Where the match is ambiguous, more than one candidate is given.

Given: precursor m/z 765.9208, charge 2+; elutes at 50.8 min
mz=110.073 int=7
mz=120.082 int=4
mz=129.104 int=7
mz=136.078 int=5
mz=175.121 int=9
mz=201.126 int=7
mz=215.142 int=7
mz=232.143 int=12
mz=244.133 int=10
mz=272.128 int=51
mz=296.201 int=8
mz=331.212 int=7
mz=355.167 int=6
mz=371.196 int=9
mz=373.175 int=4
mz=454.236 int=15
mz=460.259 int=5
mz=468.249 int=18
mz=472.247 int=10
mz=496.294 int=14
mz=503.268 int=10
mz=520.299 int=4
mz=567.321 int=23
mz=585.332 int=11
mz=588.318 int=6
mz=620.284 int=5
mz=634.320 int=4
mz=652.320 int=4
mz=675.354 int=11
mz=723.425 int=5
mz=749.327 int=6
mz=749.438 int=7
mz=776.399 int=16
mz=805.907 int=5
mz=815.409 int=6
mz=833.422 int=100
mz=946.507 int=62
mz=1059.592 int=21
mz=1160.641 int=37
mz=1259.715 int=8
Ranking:
- N(+0.98)GVVTLIGTSQEVGR, probability 98%
Modifications: deamidation on N1
Calculated monoisotopic mass: 1529.8049 Da
Error: +14.4 ppm
Backbone bonds with an ion: 12 of 14
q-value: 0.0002
Observed mass: 1529.827 Da
Order taken from the database: N1-V3
Interpreted peaks:
m/z 833.422: y8
m/z 946.507: y9
m/z 272.128: b3
m/z 1160.641: y11
m/z 567.321: b6-H2O
m/z 1059.592: y10
m/z 776.399: y7
m/z 454.236: b5-H2O
m/z 232.143: y2
m/z 585.332: b6
m/z 675.354: y6
m/z 472.247: b5
m/z 244.133: a3
m/z 175.121: y1
m/z 371.196: b4
m/z 1259.715: y12
m/z 215.142: TL internal
m/z 331.212: y3
m/z 201.126: VT internal
m/z 815.409: y8-H2O
m/z 588.318: y5
m/z 460.259: y4

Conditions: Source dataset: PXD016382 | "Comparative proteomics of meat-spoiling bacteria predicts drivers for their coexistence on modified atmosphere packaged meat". Cleaved with trypsin. The mass spectrometer used was Q Exactive HF-X, with HCD as the fragmentation method.